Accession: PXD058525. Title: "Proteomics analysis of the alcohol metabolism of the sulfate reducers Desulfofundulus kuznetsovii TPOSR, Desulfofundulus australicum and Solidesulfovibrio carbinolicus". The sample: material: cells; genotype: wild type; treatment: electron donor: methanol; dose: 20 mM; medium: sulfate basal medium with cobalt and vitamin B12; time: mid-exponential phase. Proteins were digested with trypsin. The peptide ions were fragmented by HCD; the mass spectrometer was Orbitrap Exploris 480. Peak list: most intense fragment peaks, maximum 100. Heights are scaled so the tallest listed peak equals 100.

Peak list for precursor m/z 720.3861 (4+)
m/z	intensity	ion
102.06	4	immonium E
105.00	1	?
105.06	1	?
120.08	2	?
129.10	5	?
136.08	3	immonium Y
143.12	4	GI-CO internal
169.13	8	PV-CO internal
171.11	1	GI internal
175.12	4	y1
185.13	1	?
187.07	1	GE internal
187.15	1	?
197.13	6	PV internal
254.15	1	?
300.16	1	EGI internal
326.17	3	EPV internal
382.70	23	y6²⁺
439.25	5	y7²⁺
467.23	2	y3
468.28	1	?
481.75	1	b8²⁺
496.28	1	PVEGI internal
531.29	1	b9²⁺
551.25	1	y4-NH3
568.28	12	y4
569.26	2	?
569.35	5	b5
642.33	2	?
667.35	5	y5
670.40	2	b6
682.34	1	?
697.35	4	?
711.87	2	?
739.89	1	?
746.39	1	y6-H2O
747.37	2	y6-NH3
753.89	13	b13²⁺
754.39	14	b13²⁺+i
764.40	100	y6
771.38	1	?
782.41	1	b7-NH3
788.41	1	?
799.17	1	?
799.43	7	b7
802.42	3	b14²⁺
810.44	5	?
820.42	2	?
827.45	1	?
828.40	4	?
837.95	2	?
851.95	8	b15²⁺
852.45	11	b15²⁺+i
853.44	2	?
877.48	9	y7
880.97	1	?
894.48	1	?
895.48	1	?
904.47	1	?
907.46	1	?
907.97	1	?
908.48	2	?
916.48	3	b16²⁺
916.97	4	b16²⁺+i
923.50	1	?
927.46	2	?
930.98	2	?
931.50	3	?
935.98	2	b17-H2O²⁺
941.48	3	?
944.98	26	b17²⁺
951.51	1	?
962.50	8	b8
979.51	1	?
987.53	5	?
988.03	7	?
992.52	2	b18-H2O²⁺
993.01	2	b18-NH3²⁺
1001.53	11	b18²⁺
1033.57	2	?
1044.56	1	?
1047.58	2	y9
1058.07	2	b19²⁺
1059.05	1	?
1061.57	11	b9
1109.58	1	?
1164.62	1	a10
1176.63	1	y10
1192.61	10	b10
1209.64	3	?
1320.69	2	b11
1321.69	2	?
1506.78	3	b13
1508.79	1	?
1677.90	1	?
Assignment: ARELVTEYVMKGEPVEGIIPVTYER, very high
PTMs: none
Molecular formula: C129H208N32O40S
Matched intensity: 80%
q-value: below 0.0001
Protein: NADP oxidoreductase (C3Y92_00830, A0A4P6HJ93)